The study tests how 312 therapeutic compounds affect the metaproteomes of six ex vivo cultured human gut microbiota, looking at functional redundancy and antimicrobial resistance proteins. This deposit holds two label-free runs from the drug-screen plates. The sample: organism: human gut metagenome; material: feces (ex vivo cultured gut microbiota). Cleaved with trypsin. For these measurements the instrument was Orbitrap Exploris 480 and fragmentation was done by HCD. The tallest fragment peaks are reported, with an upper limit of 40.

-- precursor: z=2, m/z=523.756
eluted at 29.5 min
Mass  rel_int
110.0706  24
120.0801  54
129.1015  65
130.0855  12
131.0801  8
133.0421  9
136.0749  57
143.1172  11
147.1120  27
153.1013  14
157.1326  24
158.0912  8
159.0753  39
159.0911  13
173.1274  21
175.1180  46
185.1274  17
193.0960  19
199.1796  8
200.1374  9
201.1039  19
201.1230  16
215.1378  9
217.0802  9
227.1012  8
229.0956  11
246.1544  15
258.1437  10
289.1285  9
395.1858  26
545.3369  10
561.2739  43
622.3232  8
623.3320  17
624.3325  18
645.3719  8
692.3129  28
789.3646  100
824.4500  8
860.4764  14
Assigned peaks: [(175.1180, "y1"), (246.1544, "y2"), (561.2739, "y4"), (692.3129, "y5"), (789.3646, "y6"), (395.1858, "y6²⁺"), (159.0753, "b2"), (258.1437, "b3"), (158.0912, "y1-NH3"), (131.0801, "a2"), (159.0911, "W immonium")]
Proposed peptides: {"TGVPMWEAR": "99%"}
Formula: C46H71N13O13S
Monoisotopic mass: 1045.5015 Da
Share of listed intensity explained: 39%
Residues whose order the peaks leave open: T1-G2, W6-E7